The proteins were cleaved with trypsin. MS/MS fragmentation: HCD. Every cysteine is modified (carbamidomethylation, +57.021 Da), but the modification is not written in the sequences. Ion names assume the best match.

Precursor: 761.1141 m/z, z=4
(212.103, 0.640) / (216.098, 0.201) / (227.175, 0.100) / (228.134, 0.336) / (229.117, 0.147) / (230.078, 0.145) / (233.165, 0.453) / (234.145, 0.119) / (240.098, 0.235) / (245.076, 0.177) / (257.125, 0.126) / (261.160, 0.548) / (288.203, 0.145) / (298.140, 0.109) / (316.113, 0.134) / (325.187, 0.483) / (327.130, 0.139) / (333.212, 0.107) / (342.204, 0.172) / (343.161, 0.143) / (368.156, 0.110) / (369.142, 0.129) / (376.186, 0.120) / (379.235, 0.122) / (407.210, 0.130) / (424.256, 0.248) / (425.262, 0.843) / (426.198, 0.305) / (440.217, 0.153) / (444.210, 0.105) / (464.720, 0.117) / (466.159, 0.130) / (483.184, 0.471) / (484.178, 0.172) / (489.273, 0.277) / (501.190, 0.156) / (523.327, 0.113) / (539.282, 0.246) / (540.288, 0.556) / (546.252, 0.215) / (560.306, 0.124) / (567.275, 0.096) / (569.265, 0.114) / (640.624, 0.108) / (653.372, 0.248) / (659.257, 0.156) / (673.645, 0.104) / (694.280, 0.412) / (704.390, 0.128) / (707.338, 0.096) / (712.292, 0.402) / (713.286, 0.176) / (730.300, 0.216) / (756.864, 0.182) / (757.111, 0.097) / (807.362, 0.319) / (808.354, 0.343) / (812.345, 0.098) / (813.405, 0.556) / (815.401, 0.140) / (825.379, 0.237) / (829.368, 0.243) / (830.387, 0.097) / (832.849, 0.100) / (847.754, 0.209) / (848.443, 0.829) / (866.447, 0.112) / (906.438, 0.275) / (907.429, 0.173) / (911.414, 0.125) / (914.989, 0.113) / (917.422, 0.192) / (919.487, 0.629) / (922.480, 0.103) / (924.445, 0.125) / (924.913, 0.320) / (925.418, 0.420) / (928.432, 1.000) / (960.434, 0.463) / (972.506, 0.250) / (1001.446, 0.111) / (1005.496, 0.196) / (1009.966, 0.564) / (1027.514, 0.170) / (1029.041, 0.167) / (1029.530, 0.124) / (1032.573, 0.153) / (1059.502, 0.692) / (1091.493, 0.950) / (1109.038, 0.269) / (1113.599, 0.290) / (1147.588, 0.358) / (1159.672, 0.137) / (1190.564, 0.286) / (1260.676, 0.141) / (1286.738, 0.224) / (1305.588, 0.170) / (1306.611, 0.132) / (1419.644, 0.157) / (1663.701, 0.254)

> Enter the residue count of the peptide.
It has 27 residues.

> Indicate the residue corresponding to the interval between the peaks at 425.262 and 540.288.
It works out to 115.026, which fits aspartate (D) (residue mass 115.027).

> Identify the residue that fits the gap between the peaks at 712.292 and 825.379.
The peaks are 113.087 apart, matching leucine or isoleucine (L/I) with residue mass 113.084.

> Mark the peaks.
288.203 -> y2, 425.262 -> y3, 540.288 -> y4, 653.372 -> y5, 813.405 -> y6, 407.210 -> y6^2, 928.432 -> y7, 464.720 -> y7^2, 1091.493 -> y8, 546.252 -> y8^2, 1190.564 -> y9, 1305.588 -> y10, 1419.644 -> y11, 1663.701 -> y13, 924.913 -> y15^2, 960.434 -> y16^2, 640.624 -> y16^3, 1009.966 -> y17^2, 673.645 -> y17^3, 1059.502 -> y18^2, 1109.038 -> y19^2, 815.401 -> y21^3, 847.754 -> y22^3, 257.125 -> b3, 501.190 -> b5, 712.292 -> b7, 825.379 -> b8, 924.445 -> b9, 911.414 -> y7-NH3, 1001.446 -> y17-NH3^2, 240.098 -> b3-NH3, 368.156 -> b4-H2O, 369.142 -> b4-NH3, 483.184 -> b5-H2O, 694.280 -> b7-H2O, 807.362 -> b8-H2O, 808.354 -> b8-NH3, 906.438 -> b9-H2O, 1005.496 -> b10-H2O, 756.864 -> prec-NH3^4, 212.103 -> internal PN, 228.134 -> internal NL, 229.117 -> internal ID, 230.078 -> internal ND, 245.076 -> internal ED, 316.113 -> internal AED, 325.187 -> internal PNL, 327.130 -> internal DPN, 424.256 -> internal PNLV, 440.217 -> internal DPNL, 523.327 -> internal PNLVV, 757.111 -> prec-NH3^4 isotope, 925.418 -> y15^2 isotope

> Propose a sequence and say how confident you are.
QGAEDPNLVVVAGKDENDVYDCIDHLR - 99%

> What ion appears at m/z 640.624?
You are looking at y16^3 at m/z 640.624, which corresponds to the last 16 residues (AGKDENDVYDCIDHLR), charge 3+.

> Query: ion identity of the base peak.
The ion y7 accounts for m/z 928.432: the last 7 residues (DCIDHLR), charge 1+.

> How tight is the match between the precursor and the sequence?
Error +2.5 ppm vs. calculated m/z 761.1122.